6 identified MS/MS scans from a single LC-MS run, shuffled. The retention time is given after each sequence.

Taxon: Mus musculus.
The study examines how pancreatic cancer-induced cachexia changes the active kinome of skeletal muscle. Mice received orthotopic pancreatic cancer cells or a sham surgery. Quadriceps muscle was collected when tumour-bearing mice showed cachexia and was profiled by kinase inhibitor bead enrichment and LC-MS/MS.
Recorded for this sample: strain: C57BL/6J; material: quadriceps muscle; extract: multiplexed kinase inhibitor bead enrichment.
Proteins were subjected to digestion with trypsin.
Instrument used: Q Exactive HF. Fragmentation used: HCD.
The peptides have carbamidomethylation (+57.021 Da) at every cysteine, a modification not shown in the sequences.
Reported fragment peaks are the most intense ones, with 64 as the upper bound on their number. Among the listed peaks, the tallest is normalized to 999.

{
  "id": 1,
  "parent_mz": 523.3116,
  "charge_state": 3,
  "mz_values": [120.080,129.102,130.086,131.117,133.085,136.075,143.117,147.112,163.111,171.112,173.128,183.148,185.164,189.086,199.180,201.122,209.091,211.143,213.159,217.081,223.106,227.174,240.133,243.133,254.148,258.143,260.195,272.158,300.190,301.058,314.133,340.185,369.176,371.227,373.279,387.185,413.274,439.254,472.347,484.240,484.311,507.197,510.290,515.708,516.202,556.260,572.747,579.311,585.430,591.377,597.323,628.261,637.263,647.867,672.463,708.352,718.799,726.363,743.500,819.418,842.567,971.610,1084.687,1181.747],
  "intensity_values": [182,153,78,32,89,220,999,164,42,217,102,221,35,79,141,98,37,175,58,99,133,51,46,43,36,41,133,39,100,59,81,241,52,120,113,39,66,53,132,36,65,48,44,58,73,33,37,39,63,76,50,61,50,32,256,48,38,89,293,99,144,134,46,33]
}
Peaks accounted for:
- 147.112: y1
- 260.195: y2
- 373.279: y3
- 472.347: y4
- 585.430: y5
- 672.463: y6
- 743.500: y7
- 842.567: y8
- 971.610: y9
- 1084.687: y10
- 1181.747: y11
- 591.377: y11++
- 171.112: b2
- 258.143: b3
- 387.185: b4
- 484.240: b5
- 597.323: b6
- 726.363: b7
- 129.102: y1-H2O
- 130.086: y1-NH3
- 413.274: y8-NH3++
- 240.133: b3-H2O
- 369.176: b4-H2O
- 579.311: b6-H2O
- 708.352: b7-H2O
- 143.117: a2
- 173.128: int. IS-CO
- 183.148: int. PL-CO
- 185.164: int. IV-CO
- 189.086: int. SE-CO
- 199.180: int. II-CO
- 201.122: int. IS
- 211.143: int. PL
- 213.159: int. IV
- 217.081: int. SE
- 227.174: int. II
- 243.133: int. LE
- 254.148: int. ASI-H2O
- 272.158: int. ASI
- 300.190: int. SIV
- 314.133: int. SEP
- 340.185: int. EPL
- 371.227: int. VASI
- 439.254: int. PLEV
- 510.290: int. PLEVA
Top candidate: GISEPLEVASIVIIK (prob. 99%)
Recorded at 110.0 min

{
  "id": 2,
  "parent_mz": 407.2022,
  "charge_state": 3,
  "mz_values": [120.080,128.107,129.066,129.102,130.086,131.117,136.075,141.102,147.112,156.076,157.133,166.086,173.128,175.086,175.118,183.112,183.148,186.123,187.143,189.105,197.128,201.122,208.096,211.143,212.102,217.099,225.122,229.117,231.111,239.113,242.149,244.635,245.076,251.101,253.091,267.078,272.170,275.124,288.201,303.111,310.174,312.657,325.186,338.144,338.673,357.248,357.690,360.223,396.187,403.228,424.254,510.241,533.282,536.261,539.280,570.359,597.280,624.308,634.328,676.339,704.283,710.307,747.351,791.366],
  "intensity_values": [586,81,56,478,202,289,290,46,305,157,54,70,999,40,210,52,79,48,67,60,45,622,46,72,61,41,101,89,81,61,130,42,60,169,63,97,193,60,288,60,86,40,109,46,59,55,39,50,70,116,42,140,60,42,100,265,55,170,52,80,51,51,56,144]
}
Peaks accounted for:
- 147.112: y1
- 310.174: y2
- 539.280: y4
- 676.339: y5
- 338.673: y5++
- 791.366: y6
- 396.187: y6++
- 510.241: y8++
- 201.122: b2
- 129.102: y1-H2O
- 130.086: y1-NH3
- 183.112: b2-H2O
- 173.128: a2
- 136.075: Imm-Y
Top candidate: SIDIDHTQYK (prob. 99%)
Recorded at 31.4 min

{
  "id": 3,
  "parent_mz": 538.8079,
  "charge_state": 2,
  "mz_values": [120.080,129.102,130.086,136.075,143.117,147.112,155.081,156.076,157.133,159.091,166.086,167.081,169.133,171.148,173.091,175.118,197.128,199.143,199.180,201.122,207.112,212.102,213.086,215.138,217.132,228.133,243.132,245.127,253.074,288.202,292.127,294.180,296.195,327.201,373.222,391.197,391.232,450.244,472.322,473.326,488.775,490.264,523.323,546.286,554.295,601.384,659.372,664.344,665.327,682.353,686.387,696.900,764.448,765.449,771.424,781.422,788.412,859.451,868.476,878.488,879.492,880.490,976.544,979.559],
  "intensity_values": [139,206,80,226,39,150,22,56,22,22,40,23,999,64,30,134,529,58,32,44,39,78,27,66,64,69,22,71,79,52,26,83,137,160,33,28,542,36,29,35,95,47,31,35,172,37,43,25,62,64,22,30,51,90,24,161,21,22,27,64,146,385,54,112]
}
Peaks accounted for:
- 147.112: y1
- 294.180: y2
- 391.232: y3
- 554.295: y4
- 682.353: y5
- 781.422: y6
- 880.490: y7
- 979.559: y8
- 197.128: b2
- 296.195: b3
- 523.323: b5
- 686.387: b6
- 129.102: y1-H2O
- 130.086: y1-NH3
- 373.222: y3-H2O
- 665.327: y5-NH3
- 169.133: a2
- 171.148: int. VV-CO
- 199.143: int. VV
- 217.132: int. PF-CO
- 228.133: int. VQ
- 245.127: int. PF
- 292.127: int. QY
- 327.201: int. VVQ
- 391.197: int. VQY
- 490.264: int. VVQY
- 120.080: Imm-F
- 136.075: Imm-Y
Top candidate: PVVVQYPFK (prob. 99%)
Recorded at 64.9 min

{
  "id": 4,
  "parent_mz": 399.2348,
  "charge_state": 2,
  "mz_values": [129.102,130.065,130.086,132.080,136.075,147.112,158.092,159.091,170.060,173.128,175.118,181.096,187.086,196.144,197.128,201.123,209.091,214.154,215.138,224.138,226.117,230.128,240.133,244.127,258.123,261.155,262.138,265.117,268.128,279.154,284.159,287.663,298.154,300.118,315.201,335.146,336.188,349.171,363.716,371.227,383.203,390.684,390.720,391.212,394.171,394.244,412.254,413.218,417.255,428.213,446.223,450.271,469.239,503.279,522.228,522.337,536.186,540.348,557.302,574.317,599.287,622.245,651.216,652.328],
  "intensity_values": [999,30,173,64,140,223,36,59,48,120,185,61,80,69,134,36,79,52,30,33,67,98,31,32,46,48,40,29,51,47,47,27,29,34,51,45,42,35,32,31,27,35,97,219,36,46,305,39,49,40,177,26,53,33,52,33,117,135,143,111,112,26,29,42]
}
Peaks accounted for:
- 147.112: y1
- 315.201: y3
- 412.254: y4
- 540.348: y5
- 363.716: y6++
- 258.123: b2
- 129.102: y1-H2O
- 130.086: y1-NH3
- 201.123: y2-NH3
- 394.244: y4-H2O
- 230.128: a2
- 390.720: prec-NH3++
- 159.091: Imm-W
Top candidate: AWKPPAK (prob. 99%)
Recorded at 12.5 min

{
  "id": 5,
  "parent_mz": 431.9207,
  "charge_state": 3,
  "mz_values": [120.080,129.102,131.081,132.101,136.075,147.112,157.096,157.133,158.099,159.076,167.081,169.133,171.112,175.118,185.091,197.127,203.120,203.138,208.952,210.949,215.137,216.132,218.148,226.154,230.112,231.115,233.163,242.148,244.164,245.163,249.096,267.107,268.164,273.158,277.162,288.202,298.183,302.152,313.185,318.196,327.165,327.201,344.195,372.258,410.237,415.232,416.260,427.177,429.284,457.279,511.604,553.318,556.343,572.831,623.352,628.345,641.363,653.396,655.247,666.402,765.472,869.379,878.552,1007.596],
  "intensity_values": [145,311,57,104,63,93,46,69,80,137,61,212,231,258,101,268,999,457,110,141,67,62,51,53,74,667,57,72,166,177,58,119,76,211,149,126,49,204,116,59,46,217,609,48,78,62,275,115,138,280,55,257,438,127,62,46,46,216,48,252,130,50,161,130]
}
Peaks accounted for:
- 147.112: y1
- 244.164: y2
- 372.258: y3
- 556.343: y5
- 653.396: y6
- 327.201: y6++
- 197.127: b2
- 344.195: b3
- 457.279: b4
- 641.363: b6
- 129.102: y1-H2O
- 226.154: y2-H2O
- 318.196: y6-H2O++
- 410.237: y8-H2O++
- 623.352: b6-H2O
- 169.133: a2
- 429.284: a4
- 313.185: int. PSK
- 120.080: Imm-F
Top candidate: PVFLPSPPSKPK (prob. 99%)
Recorded at 47.5 min

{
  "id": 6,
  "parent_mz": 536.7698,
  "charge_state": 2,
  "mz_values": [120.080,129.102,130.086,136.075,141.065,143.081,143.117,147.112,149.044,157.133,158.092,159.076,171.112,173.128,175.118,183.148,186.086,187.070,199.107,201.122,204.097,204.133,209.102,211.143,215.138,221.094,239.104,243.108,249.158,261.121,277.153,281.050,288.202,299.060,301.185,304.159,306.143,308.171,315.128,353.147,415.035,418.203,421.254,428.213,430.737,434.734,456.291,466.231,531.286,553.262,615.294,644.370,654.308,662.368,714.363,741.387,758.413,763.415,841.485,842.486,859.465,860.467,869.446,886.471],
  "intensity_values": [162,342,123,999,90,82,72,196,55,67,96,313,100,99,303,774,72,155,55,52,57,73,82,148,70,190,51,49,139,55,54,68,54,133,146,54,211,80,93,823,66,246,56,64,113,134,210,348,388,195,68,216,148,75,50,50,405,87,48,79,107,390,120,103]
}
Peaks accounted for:
- 175.118: y1
- 304.159: y2
- 418.203: y3
- 531.286: y4
- 644.370: y5
- 758.413: y6
- 886.471: y7
- 187.070: b2
- 315.128: b3
- 158.092: y1-NH3
- 741.387: y6-NH3
- 869.446: y7-NH3
- 434.734: y7-H2O++
- 159.076: a2
Top candidate: N(+0.98)AQNLLNER (prob. 98%)
Recorded at 54.1 min